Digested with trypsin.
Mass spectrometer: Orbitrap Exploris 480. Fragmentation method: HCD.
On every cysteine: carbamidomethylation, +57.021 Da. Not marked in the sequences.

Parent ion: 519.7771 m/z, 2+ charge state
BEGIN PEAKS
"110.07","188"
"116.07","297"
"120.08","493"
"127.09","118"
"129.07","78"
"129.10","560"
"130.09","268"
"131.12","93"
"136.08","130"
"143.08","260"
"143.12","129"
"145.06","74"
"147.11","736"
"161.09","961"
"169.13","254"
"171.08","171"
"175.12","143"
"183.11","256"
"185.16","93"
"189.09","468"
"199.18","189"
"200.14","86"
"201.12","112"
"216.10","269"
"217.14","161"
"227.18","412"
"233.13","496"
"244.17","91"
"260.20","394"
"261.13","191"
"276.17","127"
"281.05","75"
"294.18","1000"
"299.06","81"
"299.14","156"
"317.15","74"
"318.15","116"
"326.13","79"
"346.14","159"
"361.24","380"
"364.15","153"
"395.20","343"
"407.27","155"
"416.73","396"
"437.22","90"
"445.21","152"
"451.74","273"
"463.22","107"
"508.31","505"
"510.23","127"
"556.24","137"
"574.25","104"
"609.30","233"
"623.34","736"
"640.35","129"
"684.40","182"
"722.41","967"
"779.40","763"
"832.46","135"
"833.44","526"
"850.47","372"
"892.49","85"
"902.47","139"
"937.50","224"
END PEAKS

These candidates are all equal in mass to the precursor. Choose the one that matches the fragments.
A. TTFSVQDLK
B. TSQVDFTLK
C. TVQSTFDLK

Final answer: B, TSQVDFTLK. For the b and y ions, the match counts are 3 for A, 10 for B and 5 for C.

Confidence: very high, 99%
Marked peaks: y1 147.11; y2 260.20; y3 361.24; y4 508.31; y5 623.34; y6 722.41; y7 850.47; y8 937.50; b2 189.09; b3 317.15; y1-18 129.10; y1-17 130.09; y7-18 832.46; y7-17 833.44; y7-18(2+) 416.73; b2-18 171.08; b3-18 299.14; a2 161.09; internal SQ 216.10; internal DFT-18 346.14; internal DFT 364.15; internal VDFT 463.22; immonium F 120.08
Probably mixed in: M[Oxidation]IGIVDYGR/2 at m/z 520.27, with y1 175.12; b2 261.13; b3 318.15; y3 395.20; y4 510.23; y5 609.30; y7 779.40; y8 892.49